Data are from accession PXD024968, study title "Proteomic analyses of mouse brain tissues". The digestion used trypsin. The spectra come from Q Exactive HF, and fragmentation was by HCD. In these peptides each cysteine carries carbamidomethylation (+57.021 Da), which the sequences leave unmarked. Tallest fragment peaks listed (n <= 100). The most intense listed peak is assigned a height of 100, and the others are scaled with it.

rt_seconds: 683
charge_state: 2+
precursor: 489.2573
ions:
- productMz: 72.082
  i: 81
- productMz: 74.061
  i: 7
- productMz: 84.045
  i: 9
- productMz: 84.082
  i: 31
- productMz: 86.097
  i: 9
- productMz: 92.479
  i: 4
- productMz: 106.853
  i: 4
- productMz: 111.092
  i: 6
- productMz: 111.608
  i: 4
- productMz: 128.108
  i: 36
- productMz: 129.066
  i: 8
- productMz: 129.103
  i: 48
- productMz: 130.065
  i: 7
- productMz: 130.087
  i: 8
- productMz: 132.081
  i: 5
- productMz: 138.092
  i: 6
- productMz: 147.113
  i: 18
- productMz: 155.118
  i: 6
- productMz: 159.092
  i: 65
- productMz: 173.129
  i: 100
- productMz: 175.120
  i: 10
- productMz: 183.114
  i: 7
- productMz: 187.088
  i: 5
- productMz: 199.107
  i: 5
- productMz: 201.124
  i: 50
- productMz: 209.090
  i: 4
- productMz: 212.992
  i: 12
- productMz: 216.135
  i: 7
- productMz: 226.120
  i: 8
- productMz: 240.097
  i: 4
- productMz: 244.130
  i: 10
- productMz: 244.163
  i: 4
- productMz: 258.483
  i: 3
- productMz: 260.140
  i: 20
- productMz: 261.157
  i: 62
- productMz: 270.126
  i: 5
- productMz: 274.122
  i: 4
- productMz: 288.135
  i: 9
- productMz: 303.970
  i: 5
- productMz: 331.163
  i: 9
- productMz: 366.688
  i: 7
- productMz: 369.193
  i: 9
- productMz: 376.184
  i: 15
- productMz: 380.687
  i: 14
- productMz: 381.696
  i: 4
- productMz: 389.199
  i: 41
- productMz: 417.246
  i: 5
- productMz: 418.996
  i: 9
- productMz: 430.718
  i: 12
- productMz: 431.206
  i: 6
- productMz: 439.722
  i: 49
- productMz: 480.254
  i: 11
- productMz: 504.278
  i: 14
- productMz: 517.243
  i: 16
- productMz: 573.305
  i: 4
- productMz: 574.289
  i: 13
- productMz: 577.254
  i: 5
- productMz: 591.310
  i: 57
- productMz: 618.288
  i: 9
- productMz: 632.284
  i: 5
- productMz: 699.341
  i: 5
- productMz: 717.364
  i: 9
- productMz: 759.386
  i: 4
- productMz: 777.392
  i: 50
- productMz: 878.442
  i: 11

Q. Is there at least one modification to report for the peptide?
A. None.

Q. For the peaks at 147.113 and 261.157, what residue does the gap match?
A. The gap comes to 114.044. The residue that fits is asparagine (N), residue mass 114.043.

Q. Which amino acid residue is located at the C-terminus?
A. Lysine, K.

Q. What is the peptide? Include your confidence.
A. VTWSKDNK
Estimated probability: 99%

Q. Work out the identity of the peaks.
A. a(2) = 173.13; immonium V = 72.08; immonium W = 159.09; y(2) = 261.16; y(5) = 591.31; b(2) = 201.12; y(6) = 777.39; y(7)++ = 439.72; y(1)-H2O = 129.10; y(6)++ = 389.20; immonium K-NH3 = 84.08; internal TW-CO = 260.14; y(1) = 147.11; internal WSKD = 517.24; y(3) = 376.18; y(4) = 504.28; y(6)-NH3++ = 380.69; y(5)-NH3 = 574.29; y(7)-H2O++ = 430.72; y(7) = 878.44; parent-H2O++ = 480.25; y(2)-NH3 = 244.13; internal SKD = 331.16; b(3)-H2O = 369.19; b(6) = 717.36; internal TW = 288.14; y(1)-NH3 = 130.09; immonium T = 74.06; internal SK = 216.14; b(2)-H2O = 183.11; y(7)-NH3++ = 431.21; b(6)-H2O = 699.34; internal TW-H2O = 270.13; y(5)-H2O = 573.31; y(6)-H2O = 759.39; internal WS = 274.12

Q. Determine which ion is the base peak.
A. The ion observed at m/z 173.129 is a(2). It represents the first 2 residues (VT), charge 1+, minus CO.

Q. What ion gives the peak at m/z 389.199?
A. m/z 389.199 is assigned as y(6)++, that is, the last 6 residues (WSKDNK), charge 2+.

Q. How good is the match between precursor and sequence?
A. Theoretical m/z 489.2562; mass error +2.3 ppm.

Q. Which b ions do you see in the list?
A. b2 and b6.